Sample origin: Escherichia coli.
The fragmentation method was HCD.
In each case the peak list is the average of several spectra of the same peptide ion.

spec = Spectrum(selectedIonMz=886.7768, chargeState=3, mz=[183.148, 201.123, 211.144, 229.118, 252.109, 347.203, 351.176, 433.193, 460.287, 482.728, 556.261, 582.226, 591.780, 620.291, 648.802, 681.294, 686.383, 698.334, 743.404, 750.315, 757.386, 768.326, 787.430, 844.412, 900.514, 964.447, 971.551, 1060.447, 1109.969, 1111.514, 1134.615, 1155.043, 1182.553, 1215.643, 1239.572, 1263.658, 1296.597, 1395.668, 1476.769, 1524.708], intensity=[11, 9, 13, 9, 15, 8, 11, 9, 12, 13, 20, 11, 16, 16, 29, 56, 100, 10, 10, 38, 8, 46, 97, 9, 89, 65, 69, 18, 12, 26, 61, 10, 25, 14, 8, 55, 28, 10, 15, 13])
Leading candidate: NHD[+57.0215]TGVSPVFAGGVEYAITPEIATR
Posterior probability: 0.70
Lower-ranked matches: NH[+57.0215]DTGVSPVFAGGVEYAITPEIATR 0.25
Localization is not certain.
Protein: Outer membrane protein A (ompA, P0A910) | Residues: 135-159 | Species: Escherichia coli
Matched peaks under the best match: int. VE-CO (201.12), int. VE (229.12), b2 (252.11), y3 (347.20), b8(2+) (433.19), y4 (460.29), b9(2+) (482.73), b10(2+) (556.26), b5 (582.23), b11(2+) (591.78), b12(2+) (620.29), b13(2+) (648.80), b6 (681.29), y6 (686.38), b14(2+) (698.33), b7-H2O (750.32), b7 (768.33), y7 (787.43), y8 (900.51), b9 (964.45), y9 (971.55), b10 (1111.51), y10 (1134.62), b11 (1182.55), b12 (1239.57), y11 (1263.66), b13 (1296.60), b14 (1395.67), y14 (1476.77), b15 (1524.71)